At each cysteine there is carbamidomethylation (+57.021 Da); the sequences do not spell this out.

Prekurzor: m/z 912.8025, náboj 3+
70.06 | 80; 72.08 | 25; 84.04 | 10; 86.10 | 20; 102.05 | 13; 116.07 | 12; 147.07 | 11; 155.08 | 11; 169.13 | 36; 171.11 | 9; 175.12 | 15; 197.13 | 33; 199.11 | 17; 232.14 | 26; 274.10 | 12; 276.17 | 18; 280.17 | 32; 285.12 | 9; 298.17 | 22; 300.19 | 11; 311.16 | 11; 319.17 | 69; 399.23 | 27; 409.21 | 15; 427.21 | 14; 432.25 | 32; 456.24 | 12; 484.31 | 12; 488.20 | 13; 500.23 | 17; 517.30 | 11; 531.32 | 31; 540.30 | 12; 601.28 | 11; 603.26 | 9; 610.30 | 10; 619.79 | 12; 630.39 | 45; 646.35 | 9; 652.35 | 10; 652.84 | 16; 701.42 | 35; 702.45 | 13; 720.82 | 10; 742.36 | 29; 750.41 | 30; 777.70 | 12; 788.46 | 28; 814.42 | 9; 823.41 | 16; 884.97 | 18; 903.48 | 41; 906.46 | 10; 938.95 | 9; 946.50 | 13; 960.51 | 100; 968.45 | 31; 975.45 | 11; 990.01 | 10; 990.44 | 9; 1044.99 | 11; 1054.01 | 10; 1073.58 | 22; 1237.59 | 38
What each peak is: y1 +R at 175.12; y2 +G at 232.14; y3 +S at 319.17; y4 +L at 432.25; y5 +V at 531.32; y6 +V at 630.39; y7 +A at 701.42; y8 +S at 788.46; y9 +D at 903.48; y10 +G at 960.51; y11 +L at 1073.58; y13²⁺ +TE at 652.35; y15²⁺ +PV at 750.41; y18²⁺ +PTA at 884.97; b4 at 399.23; b7 +LDD at 742.36; b9 +PE at 968.45; b12 +PTA at 1237.59; LG internal at 171.11; PV internal at 197.13; PT internal at 199.11; DSA internal at 274.10; PVT-H2O internal at 280.17; PVT internal at 298.17; PVTEL internal at 540.30; imm P at 70.06; imm V at 72.08; imm E-H2O at 84.04; imm L/I at 86.10; imm E at 102.05
Assignment: IEGVLDDPEPTAPVTELGDSAVVLSGR
Probability: 99%
Other possibilities: none close
Error: -0.3 ppm; Matched intensity: 68%; Bond coverage: 16 of 26; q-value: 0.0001; Protein's organism: Haloferax mediterranei; Neutral mass: 2735.386 Da

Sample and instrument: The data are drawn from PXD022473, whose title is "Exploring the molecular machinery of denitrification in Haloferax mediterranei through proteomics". Organism: Haloferax mediterranei ATCC 33500. Recorded for this sample: strain: R-4 (ATCC 33500); material: membrane fraction (detergent micelles); genotype: wild type; treatment: anaerobic with 50 mM nitrate (denitrifying); time: 6 days anaerobic incubation; medium: 20% salt water with 0.5% yeast extract; extract: Triton X-100 solubilised membrane proteins; method: reversed-phase peptide LC, positive ESI QTOF, Auto MS/MS. Protein digestion was performed with trypsin. Fragmentation was done with CID.